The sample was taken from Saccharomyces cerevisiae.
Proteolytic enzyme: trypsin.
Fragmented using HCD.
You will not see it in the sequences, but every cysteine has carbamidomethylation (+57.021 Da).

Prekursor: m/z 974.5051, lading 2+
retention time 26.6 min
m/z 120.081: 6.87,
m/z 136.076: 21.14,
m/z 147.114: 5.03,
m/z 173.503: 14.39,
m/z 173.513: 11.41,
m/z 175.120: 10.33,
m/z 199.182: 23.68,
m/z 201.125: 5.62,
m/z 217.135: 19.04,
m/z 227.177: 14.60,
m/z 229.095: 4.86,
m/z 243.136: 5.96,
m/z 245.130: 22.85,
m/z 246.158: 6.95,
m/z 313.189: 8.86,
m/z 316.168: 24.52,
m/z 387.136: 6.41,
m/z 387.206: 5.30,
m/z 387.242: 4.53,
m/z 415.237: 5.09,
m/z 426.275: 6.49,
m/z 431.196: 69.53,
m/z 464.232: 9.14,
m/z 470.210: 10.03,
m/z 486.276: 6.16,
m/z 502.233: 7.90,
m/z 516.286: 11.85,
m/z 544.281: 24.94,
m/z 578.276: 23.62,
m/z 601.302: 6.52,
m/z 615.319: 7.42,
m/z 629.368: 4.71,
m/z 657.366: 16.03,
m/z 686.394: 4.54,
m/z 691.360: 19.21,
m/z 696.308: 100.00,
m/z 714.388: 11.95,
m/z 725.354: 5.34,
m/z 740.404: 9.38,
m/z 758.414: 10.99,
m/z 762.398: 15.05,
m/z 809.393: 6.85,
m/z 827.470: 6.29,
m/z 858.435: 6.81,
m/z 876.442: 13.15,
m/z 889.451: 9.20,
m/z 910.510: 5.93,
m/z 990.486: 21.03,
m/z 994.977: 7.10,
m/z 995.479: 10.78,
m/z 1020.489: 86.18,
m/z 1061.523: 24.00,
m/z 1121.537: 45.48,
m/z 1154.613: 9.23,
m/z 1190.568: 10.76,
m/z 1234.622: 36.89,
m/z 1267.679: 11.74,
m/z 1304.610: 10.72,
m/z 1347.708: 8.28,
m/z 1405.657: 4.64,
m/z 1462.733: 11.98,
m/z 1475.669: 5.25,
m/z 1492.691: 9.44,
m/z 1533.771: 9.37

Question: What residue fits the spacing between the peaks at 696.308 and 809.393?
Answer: They sit 113.085 apart, and that matches leucine or isoleucine (L/I) (residue mass 113.084).

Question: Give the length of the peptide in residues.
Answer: Number of residues: 17.

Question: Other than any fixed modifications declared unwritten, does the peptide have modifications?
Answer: Negative.

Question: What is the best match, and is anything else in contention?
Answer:
1. VAPFADILTPNIPECYK (0.99)

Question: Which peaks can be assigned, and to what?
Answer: 147.114 -> y1, 470.210 -> y3, 696.308 -> y5, 809.393 -> y6, 1020.489 -> y8, 1121.537 -> y9, 1234.622 -> y10, 1347.708 -> y11, 1462.733 -> y12, 1533.771 -> y13, 889.451 -> y15(2+), 415.237 -> b4, 486.276 -> b5, 601.302 -> b6, 714.388 -> b7, 827.470 -> b8, 502.233 -> y8-17(2+), 910.510 -> b9-18, 387.242 -> a4, 686.394 -> a7, 199.182 -> int. IL-28, 217.135 -> int. PF-28, 227.177 -> int. IL, 245.130 -> int. PF, 316.168 -> int. APF, 387.136 -> int. PEC, 387.206 -> int. APFA, 431.196 -> int. PFAD, 544.281 -> int. PFADI, 657.366 -> int. PFADIL, 120.081 -> Imm-F, 136.076 -> Imm-Y

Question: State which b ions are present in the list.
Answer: b4, b5, b6, b7 and b8.

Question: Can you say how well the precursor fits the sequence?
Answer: Taking 974.4979 as the calculated m/z, the error equals +7.4 ppm.